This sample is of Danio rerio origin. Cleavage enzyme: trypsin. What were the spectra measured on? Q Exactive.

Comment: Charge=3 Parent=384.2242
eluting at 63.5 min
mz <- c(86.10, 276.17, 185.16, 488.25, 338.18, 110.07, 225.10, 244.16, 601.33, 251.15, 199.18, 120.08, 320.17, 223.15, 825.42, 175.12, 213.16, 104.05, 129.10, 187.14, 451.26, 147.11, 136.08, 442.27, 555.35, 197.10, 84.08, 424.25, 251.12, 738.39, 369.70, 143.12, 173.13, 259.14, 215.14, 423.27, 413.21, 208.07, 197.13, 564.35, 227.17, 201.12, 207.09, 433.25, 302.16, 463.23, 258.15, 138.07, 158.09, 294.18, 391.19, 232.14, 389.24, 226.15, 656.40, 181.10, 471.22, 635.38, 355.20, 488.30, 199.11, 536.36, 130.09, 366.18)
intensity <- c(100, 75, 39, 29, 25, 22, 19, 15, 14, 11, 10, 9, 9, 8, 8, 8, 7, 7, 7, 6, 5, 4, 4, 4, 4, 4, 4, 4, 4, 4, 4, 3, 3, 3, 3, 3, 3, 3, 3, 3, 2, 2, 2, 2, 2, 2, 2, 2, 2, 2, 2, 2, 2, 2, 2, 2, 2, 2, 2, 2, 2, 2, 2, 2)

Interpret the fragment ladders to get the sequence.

Precursor m/z 384.2242, charge 3+, neutral mass 1149.651 Da.

y ions: C-terminus first, starting mass water plus a proton (19.018):
y1 175.12: +156.10 = R
y2 276.17: +101.05 = T
y3 391.19: +115.02 = D
y4 488.25: +97.06 = P
y5 601.33: +113.08 = L/I
y6 738.39: +137.06 = H
y7 825.42: +87.03 = S
Step from the last y ion to MH+: 325.24 = residues left unassigned

Together the steps give <325.24>SHLPDTR, with each open stretch written as its mass. Read L as L or I.

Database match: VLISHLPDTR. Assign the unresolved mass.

VLI weighs 325.237, for the gap of 325.24.
Its calculated mass is 1149.651 Da, and the precursor gives 1149.651.

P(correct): 99%
Ion assignments: 86.10 [immonium L/I]; 110.07 [immonium H]; 158.09 [y1-NH3]; 173.13 [int. IS-CO]; 175.12 [y1]; 185.16 [a2]; 197.10 [int. SH-CO]; 199.18 [int. LI-CO]; 201.12 [int. IS]; 207.09 [int. SH-H2O]; 213.16 [b2]; 223.15 [int. HL-CO]; 225.10 [int. SH]; 227.17 [int. LI]; 251.15 [int. HL]; 259.14 [y2-NH3]; 276.17 [y2]; 320.17 [int. ISH-H2O]; 338.18 [int. ISH]; 369.70 [y6²⁺]; 391.19 [y3]; 413.21 [y7²⁺]; 451.26 [int. LISH]; 463.23 [int. HLPD]; 471.22 [y4-NH3]; 488.25 [y4]; 601.33 [y5]; 738.39 [y6]; 825.42 [y7]